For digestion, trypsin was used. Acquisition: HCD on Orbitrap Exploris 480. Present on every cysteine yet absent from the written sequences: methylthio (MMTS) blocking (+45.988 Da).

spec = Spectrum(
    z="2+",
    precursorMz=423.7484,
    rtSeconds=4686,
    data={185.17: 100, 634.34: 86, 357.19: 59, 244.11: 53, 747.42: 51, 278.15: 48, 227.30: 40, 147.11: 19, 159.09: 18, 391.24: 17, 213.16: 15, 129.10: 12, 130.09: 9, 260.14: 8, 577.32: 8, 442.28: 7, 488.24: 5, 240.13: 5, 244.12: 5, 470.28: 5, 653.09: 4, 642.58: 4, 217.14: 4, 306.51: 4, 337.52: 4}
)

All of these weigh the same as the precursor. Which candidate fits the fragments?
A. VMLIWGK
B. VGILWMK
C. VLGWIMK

C. b and y ions with a match: 2 for A, 4 for B and 7 for C.

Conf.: 99%
Annotation: 129.10 y1-H2O; 130.09 y1-NH3; 147.11 y1; 159.09 Imm-W; 185.17 a2; 213.16 b2; 244.11 internal-GW; 260.14 y2-H2O; 278.15 y2; 357.19 internal-LGW; 391.24 y3; 470.28 internal-LGWI; 488.24 internal-GWIM; 577.32 y4; 634.34 y5; 747.42 y6